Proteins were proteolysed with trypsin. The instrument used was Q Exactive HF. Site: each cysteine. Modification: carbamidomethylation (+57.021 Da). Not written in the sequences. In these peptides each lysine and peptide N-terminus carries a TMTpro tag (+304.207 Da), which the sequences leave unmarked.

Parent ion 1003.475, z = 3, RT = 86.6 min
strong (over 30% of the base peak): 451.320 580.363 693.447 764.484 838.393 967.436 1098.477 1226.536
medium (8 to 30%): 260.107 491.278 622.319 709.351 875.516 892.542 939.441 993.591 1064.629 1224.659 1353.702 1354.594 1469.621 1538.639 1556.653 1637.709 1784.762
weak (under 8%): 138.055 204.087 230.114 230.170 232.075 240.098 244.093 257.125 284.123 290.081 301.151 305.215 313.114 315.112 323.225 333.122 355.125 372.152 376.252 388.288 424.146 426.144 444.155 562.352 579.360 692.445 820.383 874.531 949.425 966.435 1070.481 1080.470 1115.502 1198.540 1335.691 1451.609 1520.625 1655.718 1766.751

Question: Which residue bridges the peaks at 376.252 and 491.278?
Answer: The observed gap, 115.026, agrees with the residue mass of aspartate (D), 115.027.

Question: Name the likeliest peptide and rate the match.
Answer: ADMSEEMQQDSVECATQALEK
Confidence: secure

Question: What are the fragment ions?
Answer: 451.320 y1, 580.363 y2, 693.447 y3, 764.484 y4, 892.542 y5, 993.591 y6, 1064.629 y7, 1224.659 y8, 1353.702 y9, 376.252 b1, 491.278 b2, 622.319 b3, 709.351 b4, 838.393 b5, 967.436 b6, 1098.477 b7, 1226.536 b8, 1354.594 b9, 1469.621 b10, 1556.653 b11, 1655.718 b12, 1784.762 b13, 562.352 y2-H2O, 874.531 y5-H2O, 875.516 y5-NH3, 1335.691 y9-H2O, 820.383 b5-H2O, 949.425 b6-H2O, 1080.470 b7-H2O, 1451.609 b10-H2O, 1538.639 b11-H2O, 1637.709 b12-H2O, 1766.751 b13-H2O, 939.441 a6, 1070.481 a7, 1198.540 a8, 230.114 int(TQ), 232.075 int(CA), 244.093 int(QD), 257.125 int(QQ), 260.107 int(MQ), 290.081 int(EC), 301.151 int(ATQ), 315.112 int(CAT-H2O), 333.122 int(CAT), 372.152 int(QQD), 305.215 cleaved tag

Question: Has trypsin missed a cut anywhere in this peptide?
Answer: Missed sites: 0.

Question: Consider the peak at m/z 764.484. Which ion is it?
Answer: m/z: 764.484 | Ion: y4 | Description: the last 4 residues (ALEK), charge 1+